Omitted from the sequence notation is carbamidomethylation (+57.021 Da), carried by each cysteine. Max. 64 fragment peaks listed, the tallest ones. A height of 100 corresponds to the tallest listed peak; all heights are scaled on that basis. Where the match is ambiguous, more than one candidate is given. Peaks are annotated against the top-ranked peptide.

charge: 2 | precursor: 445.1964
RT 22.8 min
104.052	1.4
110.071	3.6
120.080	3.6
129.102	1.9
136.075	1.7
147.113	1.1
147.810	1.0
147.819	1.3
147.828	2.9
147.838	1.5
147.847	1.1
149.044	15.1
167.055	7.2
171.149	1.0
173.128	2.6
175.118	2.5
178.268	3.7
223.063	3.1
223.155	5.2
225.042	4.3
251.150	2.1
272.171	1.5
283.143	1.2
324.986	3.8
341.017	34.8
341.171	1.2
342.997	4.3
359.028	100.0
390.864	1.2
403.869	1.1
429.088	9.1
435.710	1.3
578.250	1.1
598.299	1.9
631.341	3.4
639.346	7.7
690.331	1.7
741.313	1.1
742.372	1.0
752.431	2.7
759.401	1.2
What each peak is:
m/z 175.12: y1
m/z 598.30: y4
m/z 136.08: immonium Y
m/z 272.17: y2
m/z 104.05: immonium M
Sequence: GSM[Oxidation]YYPR 0.90
PTMs: oxidation on M3; Chemical formula: C39H56N10O12S; Theoretical neutral mass: 888.3800 Da; Mass error: -2.0 ppm; Explained intensity: 4%; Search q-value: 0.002; Source protein: Ganglioside-induced differentiation-associated protein 1 (GDAP1, A0A096NRK0); Location: 114-120; Neutral mass: 888.378 Da; Stretches of unproven order: G1-M3

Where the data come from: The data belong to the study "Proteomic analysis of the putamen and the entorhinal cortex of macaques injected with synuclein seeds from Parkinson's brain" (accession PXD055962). Conditions of this sample: organism: Papio (baboon). enzyme=trypsin. Run on Orbitrap Fusion Lumos, fragmented with HCD.